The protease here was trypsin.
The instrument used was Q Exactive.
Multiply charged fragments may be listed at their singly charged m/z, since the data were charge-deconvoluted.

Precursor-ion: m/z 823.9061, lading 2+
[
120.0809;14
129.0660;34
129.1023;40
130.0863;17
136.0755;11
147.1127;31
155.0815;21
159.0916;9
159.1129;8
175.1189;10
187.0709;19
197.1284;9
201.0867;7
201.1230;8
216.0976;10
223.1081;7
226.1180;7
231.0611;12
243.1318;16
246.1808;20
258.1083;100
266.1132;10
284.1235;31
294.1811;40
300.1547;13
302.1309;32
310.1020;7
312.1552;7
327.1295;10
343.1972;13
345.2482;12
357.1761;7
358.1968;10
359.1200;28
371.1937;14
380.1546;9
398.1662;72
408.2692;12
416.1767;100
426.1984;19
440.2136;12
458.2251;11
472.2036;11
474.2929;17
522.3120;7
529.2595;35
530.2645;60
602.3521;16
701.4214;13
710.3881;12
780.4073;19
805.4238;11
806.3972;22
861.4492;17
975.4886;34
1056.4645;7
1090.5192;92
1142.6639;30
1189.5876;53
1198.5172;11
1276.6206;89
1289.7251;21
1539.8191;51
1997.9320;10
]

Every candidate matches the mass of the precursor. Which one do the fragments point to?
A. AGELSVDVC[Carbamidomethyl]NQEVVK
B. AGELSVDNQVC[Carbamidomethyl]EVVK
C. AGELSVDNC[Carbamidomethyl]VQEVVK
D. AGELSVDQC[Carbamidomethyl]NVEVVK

Answer: C

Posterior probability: 99%
Fragment ions: y1 147.1127, y2 246.1808, y3 345.2482, y4 474.2929, y5 602.3521, y6 701.4214, y7 861.4492, y8 975.4886, y9 1090.5192, y10 1189.5876, y11 1276.6206, b2 129.0660, b3 258.1083, b4 371.1937, b5 458.2251, y1-H2O 129.1023, y1-NH3 130.0863, b5-H2O 440.2136, a4 343.1972, int GEL 300.1547, int VQE 357.1761, int SVDN 416.1767